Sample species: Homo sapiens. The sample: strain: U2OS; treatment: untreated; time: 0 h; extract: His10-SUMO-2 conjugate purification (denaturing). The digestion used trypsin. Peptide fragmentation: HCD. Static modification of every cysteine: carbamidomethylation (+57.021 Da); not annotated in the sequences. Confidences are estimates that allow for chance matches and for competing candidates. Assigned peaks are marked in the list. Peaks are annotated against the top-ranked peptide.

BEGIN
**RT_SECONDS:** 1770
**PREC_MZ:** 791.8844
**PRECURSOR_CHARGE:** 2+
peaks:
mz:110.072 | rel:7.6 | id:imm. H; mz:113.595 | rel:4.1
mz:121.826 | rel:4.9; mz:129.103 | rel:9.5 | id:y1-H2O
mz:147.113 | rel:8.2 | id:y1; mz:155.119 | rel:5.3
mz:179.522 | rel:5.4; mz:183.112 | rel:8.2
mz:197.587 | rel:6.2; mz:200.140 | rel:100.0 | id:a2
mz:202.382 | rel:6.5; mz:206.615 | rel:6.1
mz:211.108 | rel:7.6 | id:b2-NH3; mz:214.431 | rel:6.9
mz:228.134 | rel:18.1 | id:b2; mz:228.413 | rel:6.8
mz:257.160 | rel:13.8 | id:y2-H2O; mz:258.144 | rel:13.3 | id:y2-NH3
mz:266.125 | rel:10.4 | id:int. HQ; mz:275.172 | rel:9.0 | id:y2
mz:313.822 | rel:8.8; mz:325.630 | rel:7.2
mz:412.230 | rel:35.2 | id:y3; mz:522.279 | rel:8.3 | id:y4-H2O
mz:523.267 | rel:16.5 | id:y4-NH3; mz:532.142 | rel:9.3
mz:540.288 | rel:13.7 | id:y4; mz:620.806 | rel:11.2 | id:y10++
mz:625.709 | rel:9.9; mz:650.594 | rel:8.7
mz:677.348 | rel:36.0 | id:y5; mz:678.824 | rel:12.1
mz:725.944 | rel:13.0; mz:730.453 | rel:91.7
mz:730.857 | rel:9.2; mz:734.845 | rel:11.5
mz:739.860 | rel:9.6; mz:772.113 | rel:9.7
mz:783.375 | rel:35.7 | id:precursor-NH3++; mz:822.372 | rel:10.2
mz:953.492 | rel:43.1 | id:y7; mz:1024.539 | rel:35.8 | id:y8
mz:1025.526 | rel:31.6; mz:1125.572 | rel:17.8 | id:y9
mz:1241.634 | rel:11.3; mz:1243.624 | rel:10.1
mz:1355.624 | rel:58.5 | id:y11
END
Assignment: NLDDTAYLHQHQK 99%
Modifications: none; Molecular formula: C68H103N21O23; Calculated mass: 1581.7536 Da; Mass error: +0.4 ppm; Matched intensity: 61%; Cleavages seen: 10 of 12; Residues whose order the peaks leave open: N1-L2, Y7-L8